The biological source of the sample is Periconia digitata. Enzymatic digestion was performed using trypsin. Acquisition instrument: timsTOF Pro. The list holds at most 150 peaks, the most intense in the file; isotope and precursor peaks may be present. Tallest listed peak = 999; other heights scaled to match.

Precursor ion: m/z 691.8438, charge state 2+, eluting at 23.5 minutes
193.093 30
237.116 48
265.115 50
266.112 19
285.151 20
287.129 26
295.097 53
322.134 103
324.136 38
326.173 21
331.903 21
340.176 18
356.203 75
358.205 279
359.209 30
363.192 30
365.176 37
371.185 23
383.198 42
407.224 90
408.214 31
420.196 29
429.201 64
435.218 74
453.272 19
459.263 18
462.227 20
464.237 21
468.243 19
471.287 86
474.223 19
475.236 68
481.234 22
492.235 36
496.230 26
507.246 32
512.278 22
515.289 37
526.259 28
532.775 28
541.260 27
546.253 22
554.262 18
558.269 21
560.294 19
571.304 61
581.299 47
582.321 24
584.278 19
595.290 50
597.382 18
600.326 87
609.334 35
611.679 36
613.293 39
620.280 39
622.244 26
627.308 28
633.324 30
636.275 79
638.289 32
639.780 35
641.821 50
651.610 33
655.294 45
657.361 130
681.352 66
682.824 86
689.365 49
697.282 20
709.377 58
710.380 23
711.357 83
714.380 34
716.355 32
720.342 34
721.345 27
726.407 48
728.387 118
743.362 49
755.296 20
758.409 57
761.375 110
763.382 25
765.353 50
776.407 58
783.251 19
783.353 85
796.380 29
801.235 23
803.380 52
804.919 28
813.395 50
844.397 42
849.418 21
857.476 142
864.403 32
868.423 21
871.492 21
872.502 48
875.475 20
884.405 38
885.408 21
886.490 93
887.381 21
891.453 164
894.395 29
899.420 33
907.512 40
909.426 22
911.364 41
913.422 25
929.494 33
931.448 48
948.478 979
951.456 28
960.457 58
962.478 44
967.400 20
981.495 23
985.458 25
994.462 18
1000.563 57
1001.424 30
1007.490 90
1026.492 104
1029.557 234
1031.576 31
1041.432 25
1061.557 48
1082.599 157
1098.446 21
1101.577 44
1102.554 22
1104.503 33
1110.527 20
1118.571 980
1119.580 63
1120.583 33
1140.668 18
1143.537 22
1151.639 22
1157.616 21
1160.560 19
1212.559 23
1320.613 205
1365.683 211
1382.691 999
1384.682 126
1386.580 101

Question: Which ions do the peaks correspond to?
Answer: 358.205 y3 +PNK, 471.287 y4 +L, 600.326 y5 +E, 728.387 y6 +Q, 891.453 y7 +Y, 948.478 y8 +G, 1061.557 y9 +L, 1118.571 y10 +G, 265.115 b2 +TY, 322.134 b3 +G, 435.218 b4 +L, 492.235 b5 +G, 655.294 b6 +Y, 783.353 b7 +Q, 582.321 y5-H2O, 711.357 y6-NH3, 931.448 y8-NH3, 474.223 b5-H2O, 765.353 b7-H2O, 894.395 b8-H2O, 1007.490 b9-H2O, 1104.503 b10-H2O, 237.116 a2, 407.224 a4, 627.308 a6, 371.185 QEL internal, 462.227 LGYQ internal, 468.243 QELP internal, 359.209 y3 M+1, 1119.580 y10 M+1, 1120.583 y10 M+2

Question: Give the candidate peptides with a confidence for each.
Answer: TYGLGYQELPNK [99%]

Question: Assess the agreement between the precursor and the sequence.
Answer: By calculation the m/z is 691.8512, which means an error of -10.6 ppm.